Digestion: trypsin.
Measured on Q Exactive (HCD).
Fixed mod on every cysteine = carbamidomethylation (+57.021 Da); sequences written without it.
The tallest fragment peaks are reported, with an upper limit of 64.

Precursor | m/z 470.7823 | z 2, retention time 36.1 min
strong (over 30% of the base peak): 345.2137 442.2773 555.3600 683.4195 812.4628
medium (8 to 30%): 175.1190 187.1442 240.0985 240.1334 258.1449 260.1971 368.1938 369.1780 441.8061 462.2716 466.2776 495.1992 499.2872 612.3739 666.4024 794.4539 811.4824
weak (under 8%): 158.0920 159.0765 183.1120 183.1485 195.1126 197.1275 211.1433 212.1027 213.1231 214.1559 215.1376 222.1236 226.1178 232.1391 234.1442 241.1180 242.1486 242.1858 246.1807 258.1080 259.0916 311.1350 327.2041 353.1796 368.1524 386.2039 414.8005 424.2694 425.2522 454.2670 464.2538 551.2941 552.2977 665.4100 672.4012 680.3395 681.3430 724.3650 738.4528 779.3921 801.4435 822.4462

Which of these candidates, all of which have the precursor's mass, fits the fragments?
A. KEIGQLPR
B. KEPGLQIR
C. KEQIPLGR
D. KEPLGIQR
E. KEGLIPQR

C fits best. Counting the matched b and y ions gives 4 for A, 4 for B, 9 for C, 4 for D and 4 for E.

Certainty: 0.99
Peak annotations: y(1)-NH3 at 158.0920; y(1) at 175.1190; int(IP-CO) at 183.1485; int(IP) at 211.1433; int(QI-CO) at 214.1559; y(2) at 232.1391; int(EQ-H2O) at 240.0985; b(2)-H2O at 240.1334; b(2)-NH3 at 241.1180; int(QI) at 242.1486; int(EQ) at 258.1080; b(2) at 258.1449; b(3)-H2O at 368.1938; b(3)-NH3 at 369.1780; b(3) at 386.2039; y(4)-H2O at 424.2694; y(4)-NH3 at 425.2522; y(4) at 442.2773; p-NH3^2 at 462.2716; b(4) at 499.2872; y(5) at 555.3600; y(6) at 683.4195; y(7)-H2O at 794.4539; y(7) at 812.4628